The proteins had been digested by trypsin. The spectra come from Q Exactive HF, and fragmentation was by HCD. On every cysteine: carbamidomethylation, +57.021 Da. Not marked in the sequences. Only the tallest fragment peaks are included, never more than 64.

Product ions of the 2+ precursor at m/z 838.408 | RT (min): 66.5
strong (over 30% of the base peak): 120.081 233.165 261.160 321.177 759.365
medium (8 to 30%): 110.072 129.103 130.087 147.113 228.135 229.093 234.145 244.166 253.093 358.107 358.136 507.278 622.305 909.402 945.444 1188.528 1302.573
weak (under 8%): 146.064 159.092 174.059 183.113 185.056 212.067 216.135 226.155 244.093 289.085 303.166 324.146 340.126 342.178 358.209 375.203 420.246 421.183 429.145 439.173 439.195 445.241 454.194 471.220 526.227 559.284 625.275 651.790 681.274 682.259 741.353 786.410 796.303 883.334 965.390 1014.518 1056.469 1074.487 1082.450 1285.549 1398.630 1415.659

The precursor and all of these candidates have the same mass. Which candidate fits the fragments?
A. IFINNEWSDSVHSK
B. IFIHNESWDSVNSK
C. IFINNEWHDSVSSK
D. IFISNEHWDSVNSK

Option C: IFINNEWHDSVSSK.

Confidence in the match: firm, 99%
Assignments: {"immonium H": 110.072, "immonium F": 120.081, "y1-H2O": 129.103, "y1-NH3": 130.087, "y1": 147.113, "immonium W": 159.092, "y2-H2O": 216.135, "internal-IN": 228.135, "internal-NN": 229.093, "a2": 233.165, "y2": 234.145, "internal-NE": 244.093, "internal-HD": 253.093, "b2": 261.160, "y3-H2O": 303.166, "y3": 321.177, "internal-WH": 324.146, "internal-HDS": 340.126, "internal-INN": 342.178, "internal-NNE": 358.136, "internal-FIN": 375.203, "y4": 420.246, "internal-WHD": 439.173, "internal-HDSV": 439.195, "internal-INNE": 471.220, "y5": 507.278, "y6": 622.305, "y11++": 651.790, "y7-H2O": 741.353, "y7": 759.365, "y8": 945.444, "y9-H2O": 1056.469, "y9": 1074.487, "y10": 1188.528, "y11-NH3": 1285.549, "y11": 1302.573, "y12-NH3": 1398.630, "y12": 1415.659}